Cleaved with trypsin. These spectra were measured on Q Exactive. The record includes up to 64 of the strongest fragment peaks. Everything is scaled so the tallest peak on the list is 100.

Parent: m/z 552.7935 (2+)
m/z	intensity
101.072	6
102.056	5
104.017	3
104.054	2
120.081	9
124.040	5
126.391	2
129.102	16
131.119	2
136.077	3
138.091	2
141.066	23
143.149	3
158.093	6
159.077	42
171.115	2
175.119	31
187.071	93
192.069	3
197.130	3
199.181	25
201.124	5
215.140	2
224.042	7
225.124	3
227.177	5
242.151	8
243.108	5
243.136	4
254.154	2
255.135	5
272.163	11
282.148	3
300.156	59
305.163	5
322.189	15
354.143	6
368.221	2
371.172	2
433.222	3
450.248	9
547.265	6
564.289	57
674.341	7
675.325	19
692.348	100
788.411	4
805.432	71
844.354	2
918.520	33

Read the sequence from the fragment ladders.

In neutral form, the 2+ precursor at m/z 552.7935 has a mass of 1103.572 Da.

y ions, from the C-terminus, starting at water plus a proton (19.018):
y1 175.119: +156.101 = R
y2 322.189: +147.070 = F
y3 450.248: +128.059 = Q
y4 564.289: +114.041 = N
y5 692.348: +128.059 = Q
y6 805.432: +113.084 = L/I
y7 918.520: +113.088 = L/I
Delta mass, final y ion to intact peptide (MH+): 186.06 = perhaps W, or A + D, or E + G (order unknown)

b series, read from the N-terminus, beginning at a proton (1.007):
b? 187.071: +186.064 = perhaps W, or A + D, or E + G (order unknown)
b? 300.156: +113.085 = L/I

That gives <gap 186.064>LLQNQFR; these steps do not settle the rest. I and L are not distinguished.

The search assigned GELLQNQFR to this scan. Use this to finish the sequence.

186.064: GE, 186.064 by calculation
Its calculated mass is 1103.572 Da, and the precursor gives 1103.572.

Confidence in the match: secure
Marked peaks:
- Imm-Q, 101.07
- Imm-E, 102.06
- Imm-F, 120.08
- y1-17, 158.09
- a2, 159.08
- y1, 175.12
- b2, 187.07
- int LL-28, 199.18
- int EL-28, 215.14
- int EL-18, 225.12
- int LL, 227.18
- int LQ, 242.15
- int QN, 243.11
- int EL, 243.14
- a3, 272.16
- b3-18, 282.15
- b3, 300.16
- y2-17, 305.16
- y2, 322.19
- y3-17, 433.22
- y3, 450.25
- y4-17, 547.27
- y4, 564.29
- y5-17, 675.33
- y5, 692.35
- y6-17, 788.41
- y6, 805.43
- y7, 918.52